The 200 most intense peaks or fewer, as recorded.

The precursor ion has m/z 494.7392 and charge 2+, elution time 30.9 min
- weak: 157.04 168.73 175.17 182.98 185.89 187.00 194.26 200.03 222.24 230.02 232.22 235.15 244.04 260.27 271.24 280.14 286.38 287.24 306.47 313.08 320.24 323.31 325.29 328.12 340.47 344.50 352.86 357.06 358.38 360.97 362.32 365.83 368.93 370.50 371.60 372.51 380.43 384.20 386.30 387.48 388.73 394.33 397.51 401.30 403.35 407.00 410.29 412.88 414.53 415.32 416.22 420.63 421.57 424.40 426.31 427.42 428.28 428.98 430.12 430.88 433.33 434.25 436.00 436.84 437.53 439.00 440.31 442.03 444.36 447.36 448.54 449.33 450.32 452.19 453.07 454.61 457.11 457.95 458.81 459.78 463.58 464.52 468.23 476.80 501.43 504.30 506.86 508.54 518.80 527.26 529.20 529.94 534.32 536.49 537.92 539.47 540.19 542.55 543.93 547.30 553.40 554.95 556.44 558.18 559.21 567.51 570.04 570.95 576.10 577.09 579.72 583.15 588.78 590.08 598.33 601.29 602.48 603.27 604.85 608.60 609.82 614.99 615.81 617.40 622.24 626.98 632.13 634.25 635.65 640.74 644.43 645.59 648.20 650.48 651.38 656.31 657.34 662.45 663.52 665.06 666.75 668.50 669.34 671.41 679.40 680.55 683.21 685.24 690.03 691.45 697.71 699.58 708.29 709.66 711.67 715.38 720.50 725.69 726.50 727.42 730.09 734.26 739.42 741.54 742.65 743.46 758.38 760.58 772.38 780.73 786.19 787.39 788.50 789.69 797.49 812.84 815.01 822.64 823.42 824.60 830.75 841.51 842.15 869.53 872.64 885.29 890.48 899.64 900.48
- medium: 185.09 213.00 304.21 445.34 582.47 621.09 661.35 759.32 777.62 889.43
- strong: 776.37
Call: VLDNNEER (confidence 99%)
Molecular formula: C39H65N13O17; Monoisotopic mass: 987.4621 Da; Intensity explained: 52%; Protein: Glutamate decarboxylase 2 (GAD2, F1N6X2); Measured neutral mass: 987.464 Da; Residues whose order the peaks leave open: E7-R8
Peak labels: 185.09 a2; 213.00 b2; 304.21 y2; 328.12 b3; 433.33 y3; 434.25 y3+i; 445.34 y7^2; 547.30 y4; 556.44 b5; 661.35 y5; 662.45 y5+i; 685.24 b6; 758.38 y6-18; 759.32 y6-17; 776.37 y6; 889.43 y7; 890.48 y7+i

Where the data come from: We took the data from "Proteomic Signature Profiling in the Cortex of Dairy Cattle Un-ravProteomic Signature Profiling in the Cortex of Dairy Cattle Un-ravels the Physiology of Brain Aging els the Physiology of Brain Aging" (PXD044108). The analysed material came from Bos taurus. Experimental condition: material: brain cortex; health: healthy; treatment: adult (7-12 years). Enzyme: trypsin. Mass spectrometer: LTQ Orbitrap. Fragmentation method: CID. Fragment m/z values are accurate only to about 0.5.